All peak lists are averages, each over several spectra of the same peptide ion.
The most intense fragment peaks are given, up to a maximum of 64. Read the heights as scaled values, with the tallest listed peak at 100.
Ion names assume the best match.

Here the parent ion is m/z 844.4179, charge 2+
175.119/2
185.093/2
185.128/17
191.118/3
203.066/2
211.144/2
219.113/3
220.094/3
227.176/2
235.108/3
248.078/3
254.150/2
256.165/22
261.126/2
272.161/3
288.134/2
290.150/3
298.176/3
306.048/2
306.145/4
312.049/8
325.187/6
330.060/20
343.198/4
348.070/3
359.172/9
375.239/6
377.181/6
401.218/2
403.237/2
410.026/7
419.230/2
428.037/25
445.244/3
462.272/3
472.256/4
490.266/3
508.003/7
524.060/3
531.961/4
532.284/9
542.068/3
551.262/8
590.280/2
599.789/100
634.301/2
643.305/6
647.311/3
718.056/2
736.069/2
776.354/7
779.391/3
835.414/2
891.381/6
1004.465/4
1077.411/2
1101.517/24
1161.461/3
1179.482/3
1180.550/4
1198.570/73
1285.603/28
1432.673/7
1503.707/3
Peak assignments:
175.119	y1 +R
532.284	y5
647.311	y6 +D
776.354	y7 +E
891.381	y8 +D
1004.465	y9 +L
1101.517	y10 +P
551.262	y10 2+
1198.570	y11 +P
599.789	y11 2+
1285.603	y12 +S
643.305	y12 2+
1432.673	y13 +F
1503.707	y14 +A
185.128	b2 +IA
256.165	b3 +A
403.237	b4 +F
490.266	b5 +S
1180.550	y11-H2O
634.301	y12-H2O 2+
472.256	b5-H2O
375.239	a4
462.272	a5
835.414	precursor-H2O 2+
185.093	int SP
191.118	int AF-CO
211.144	int PL
219.113	int AF
235.108	int FS
288.134	int AFS-H2O
290.150	int AAF
306.145	int AFS
377.181	int AAFS
Candidates:
1. IAAFSPPLDEDGNSVR: 99%
PTMs: none | Monoisotopic mass: 1686.8213 Da | Taxon: Escherichia coli

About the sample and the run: Organism(s): Escherichia coli. MS2 fragmentation method: HCD.